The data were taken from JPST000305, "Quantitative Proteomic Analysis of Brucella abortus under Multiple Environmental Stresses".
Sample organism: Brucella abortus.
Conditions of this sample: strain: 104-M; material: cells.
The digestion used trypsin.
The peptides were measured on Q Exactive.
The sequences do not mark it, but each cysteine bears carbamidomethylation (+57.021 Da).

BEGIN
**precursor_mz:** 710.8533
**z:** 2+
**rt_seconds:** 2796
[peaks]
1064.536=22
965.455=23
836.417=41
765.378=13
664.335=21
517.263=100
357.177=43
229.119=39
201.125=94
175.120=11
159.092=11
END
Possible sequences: {"DIQVEATFPDGTK": "confident, 99%"}
Modified residues: none
Elemental formula: C62H97N15O23
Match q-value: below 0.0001
Protein: Urease subunit gamma 1 (ureA1, P0C121)
Residues: 79-91
Species: Brucella abortus
Measured neutral mass: 1419.692 Da
Stretches of unproven order: D1-I2, P9-K13
Explained peaks: 517.263 (y5), 664.335 (y6), 765.378 (y7), 836.417 (y8), 965.455 (y9), 1064.536 (y10), 229.119 (b2), 357.177 (b3), 201.125 (a2)